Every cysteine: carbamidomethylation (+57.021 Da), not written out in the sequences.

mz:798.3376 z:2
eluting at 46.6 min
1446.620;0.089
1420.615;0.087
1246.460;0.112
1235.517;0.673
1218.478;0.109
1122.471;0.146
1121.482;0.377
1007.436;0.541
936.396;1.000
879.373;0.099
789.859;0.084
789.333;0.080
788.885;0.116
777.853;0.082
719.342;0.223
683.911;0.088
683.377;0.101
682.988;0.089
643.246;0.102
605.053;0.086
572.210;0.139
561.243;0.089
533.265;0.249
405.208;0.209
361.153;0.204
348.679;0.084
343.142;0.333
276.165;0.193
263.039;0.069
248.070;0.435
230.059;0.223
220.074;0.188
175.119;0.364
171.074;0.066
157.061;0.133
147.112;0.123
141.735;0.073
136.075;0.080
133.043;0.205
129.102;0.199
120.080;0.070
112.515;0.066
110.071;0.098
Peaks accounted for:
y(1) +R 175.12
y(2) +T 276.17
y(3) +E 405.21
y(4) +Q 533.27
y(5) +W 719.34
y(6) +C 879.37
y(7) +G 936.40
y(8) +A 1007.44
y(9) +N 1121.48
y(9)++ 561.24
y(10) +N 1235.52
b(2) +CS 248.07
b(3) +I 361.15
y(10)-NH3 1218.48
b(2)-H2O 230.06
b(3)-H2O 343.14
b(5)-NH3 572.21
b(6)-NH3 643.25
a(1) 133.04
a(2) 220.07
precursor-H2O++ 789.33
Candidate: CSINNAGCWQETR
Confidence: very strong
Alternatives: none close
Modifications: only the fixed ones | Formula: C63H98N22O23S2 | Cleavages seen: 11 of 12 | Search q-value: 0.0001 | Taxon: Marchantia polymorpha | Residues the ladder does not order: C1-S2

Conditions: This sample is of Marchantia polymorpha origin. Sample details: run type: fraction series; material: thallus with rhizoids; pooled conditions: Tak-1, Tak-2, Mpfer-1, Mpmri-1; extract: strong cation exchange fractionation; fraction: SCX fraction 7. Digestion protease: trypsin. Measured on Q Exactive Plus (HCD).